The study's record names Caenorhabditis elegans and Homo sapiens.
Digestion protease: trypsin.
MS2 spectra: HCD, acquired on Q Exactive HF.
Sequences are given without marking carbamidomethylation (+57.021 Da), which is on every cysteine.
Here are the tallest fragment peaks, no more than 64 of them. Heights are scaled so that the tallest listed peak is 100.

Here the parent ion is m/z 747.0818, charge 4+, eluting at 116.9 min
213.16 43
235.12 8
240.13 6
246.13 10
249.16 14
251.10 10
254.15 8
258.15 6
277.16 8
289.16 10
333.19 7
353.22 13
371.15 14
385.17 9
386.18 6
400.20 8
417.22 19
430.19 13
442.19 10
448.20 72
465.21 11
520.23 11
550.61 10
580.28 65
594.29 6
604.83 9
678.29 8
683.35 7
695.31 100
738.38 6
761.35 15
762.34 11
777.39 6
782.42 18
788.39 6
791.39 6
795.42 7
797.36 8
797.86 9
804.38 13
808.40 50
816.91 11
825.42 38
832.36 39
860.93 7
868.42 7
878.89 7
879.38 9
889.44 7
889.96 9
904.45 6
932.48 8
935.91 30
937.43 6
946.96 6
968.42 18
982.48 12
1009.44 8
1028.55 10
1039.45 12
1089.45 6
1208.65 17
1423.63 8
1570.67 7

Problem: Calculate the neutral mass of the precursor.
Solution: 2984.298 Da, found by subtracting 1.00728 from the m/z and multiplying the difference by 4.

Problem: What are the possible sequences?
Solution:
- FYHPSEAPPISDHDYNFCIDYQNR, probability 0.99

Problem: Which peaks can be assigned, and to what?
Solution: 289.16: y2, 417.22: y3, 580.28: y4, 695.31: y5, 808.40: y6, 968.42: y7, 448.20: b3, 832.36: b7, 465.21: b8(2+), 797.36: b14(2+), 878.89: b15(2+), 935.91: b16(2+), 1009.44: b17(2+), 1089.45: b18(2+), 400.20: y3-NH3, 678.29: y5-NH3, 430.19: b3-H2O, 235.12: internal HP, 385.17: internal PSEA, 797.86: b14(2+) isotope

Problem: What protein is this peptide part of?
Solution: C3H1-type domain-containing protein (CELE_Y53G8AR.9, Q9N3F7, Caenorhabditis elegans), residues 75 to 98.

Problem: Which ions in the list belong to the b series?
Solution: b3, b7, b8, b14, b15, b16, b17 and b18.

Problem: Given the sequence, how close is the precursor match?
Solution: A theoretical m/z of 747.0779 puts the error at +5.2 ppm.

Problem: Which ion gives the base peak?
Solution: The signal at m/z 695.31 corresponds to y5, namely the last 5 residues (DYQNR), charge 1+.